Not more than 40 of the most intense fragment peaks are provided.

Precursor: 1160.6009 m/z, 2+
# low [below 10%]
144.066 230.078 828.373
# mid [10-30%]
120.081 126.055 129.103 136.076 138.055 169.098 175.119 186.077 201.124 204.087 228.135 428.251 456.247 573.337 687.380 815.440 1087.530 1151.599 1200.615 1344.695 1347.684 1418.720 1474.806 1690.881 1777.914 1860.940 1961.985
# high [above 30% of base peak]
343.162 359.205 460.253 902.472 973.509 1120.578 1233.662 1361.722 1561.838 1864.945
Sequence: INDISSESLQLFASQNITPSR
ID confidence: 99%
Modified residues: none | Elemental formula: C99H162N28O36 | Explained intensity: 89% | Cleavages seen: 18 of 20 | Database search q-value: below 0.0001 | Protein match: Ubiquinol-cytochrome c reductase core protein II (100127121, Q2F640) | Position in protein: 189-209 | Species: Bombyx mori | Precursor neutral mass: 2319.187 Da | Order not fixed by the main ion series: I1-N2, P19-S20
Matched peaks: 1120.578 [y10] | 359.205 [y3] | 973.509 [y9] | 343.162 [b3] | 460.253 [y4] | 1361.722 [y12] | 1233.662 [y11] | 902.472 [y8] | 1561.838 [y14] | 1864.945 [y17] | 1474.806 [y13] | 1777.914 [y16] | 687.380 [y6] | 175.119 [y1] | 1860.940 [b17] | 1961.985 [b18] | 1200.615 [b11] | 815.440 [y7] | 1087.530 [b10] | 1690.881 [y15] | 228.135 [b2] | 1347.684 [b12] | 1151.599 [precursor-H2O²⁺] | 428.251 [a4] | 120.081 [imm. F] | 1418.720 [b13] | 1344.695 [y12-NH3] | 573.337 [y5] | 201.124 [int. IS] | 456.247 [b4] | 230.078 [int. ND] | 828.373 [b8-H2O]

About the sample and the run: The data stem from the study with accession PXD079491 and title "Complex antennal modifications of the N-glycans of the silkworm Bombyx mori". Taxon: Bombyx mori. Recorded for this sample: extract: HILIC glycopeptide enrichment, trypsin in-solution digest. Protein digestion was performed with trypsin. Fragmentation: HCD; instrument: Q Exactive HF.